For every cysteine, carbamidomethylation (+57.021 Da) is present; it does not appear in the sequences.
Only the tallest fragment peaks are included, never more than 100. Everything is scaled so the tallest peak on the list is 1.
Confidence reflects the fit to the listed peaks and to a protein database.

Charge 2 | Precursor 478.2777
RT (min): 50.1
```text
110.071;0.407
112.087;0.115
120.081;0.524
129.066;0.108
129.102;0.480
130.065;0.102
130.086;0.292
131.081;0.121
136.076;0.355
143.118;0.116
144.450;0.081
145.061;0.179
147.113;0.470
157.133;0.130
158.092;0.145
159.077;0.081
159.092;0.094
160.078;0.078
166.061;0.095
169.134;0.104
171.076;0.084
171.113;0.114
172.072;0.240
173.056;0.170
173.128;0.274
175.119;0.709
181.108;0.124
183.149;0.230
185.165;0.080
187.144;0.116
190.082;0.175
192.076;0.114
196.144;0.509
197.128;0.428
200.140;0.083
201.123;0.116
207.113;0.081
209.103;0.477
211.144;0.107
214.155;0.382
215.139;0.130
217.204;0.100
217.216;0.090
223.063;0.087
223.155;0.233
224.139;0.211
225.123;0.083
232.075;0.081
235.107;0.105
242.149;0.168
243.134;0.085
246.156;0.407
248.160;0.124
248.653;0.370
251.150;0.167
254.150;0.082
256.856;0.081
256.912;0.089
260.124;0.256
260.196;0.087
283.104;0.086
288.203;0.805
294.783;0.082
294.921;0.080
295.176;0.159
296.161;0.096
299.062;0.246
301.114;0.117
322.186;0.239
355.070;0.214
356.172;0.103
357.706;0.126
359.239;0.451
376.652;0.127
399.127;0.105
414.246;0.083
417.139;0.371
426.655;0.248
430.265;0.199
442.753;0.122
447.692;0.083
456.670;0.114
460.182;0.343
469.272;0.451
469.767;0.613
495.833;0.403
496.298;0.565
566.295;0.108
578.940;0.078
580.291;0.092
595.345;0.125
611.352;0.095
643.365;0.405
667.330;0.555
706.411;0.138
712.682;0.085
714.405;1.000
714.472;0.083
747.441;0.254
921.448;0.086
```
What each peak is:
* 175.12 = y1
* 246.16 = y2
* 359.24 = y3
* 496.30 = y4
* 248.65 = y4++
* 643.37 = y5
* 322.19 = y5++
* 714.41 = y6
* 357.71 = y6++
* 414.25 = y7++
* 242.15 = b2
* 158.09 = y1-NH3
* 224.14 = b2-H2O
* 225.12 = b2-NH3
* 295.18 = b3-H2O
* 296.16 = b3-NH3
* 580.29 = b5-NH3
* 214.16 = a2
* 469.27 = prec-H2O++
* 469.77 = prec-NH3++
* 356.17 = int AFH
* 110.07 = imm(H)
* 112.09 = imm(R-NH3)
* 120.08 = imm(F)
Rank 1: QLAFHLAR (0.99)
Monoisotopic mass: 954.5399 Da | Precursor error: +1.0 ppm | Matched intensity: 37% | Protein match: 26S proteasome regulatory subunit RPN1 (A0A0F7SQA7) | Residues: 344-351 | Neutral mass: 954.541 Da

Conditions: Sample organism: Phaffia rhodozyma. The study asks how the E3 ubiquitin ligase PTR1 regulates carotenoid, sterol and lipid metabolism in the astaxanthin-producing yeast Xanthophyllomyces dendrorhous. Ubiquitinated peptides from wild-type strain CBS 6938 cells were compared with those from a PTR1-disrupted mutant. Sample conditions: strain: CBS 6938; material: cells; time: 12 h culture; extract: K-ε-GG ubiquitin remnant peptide enrichment. enzyme=trypsin. Spectra were recorded on Q Exactive HF-X using HCD fragmentation.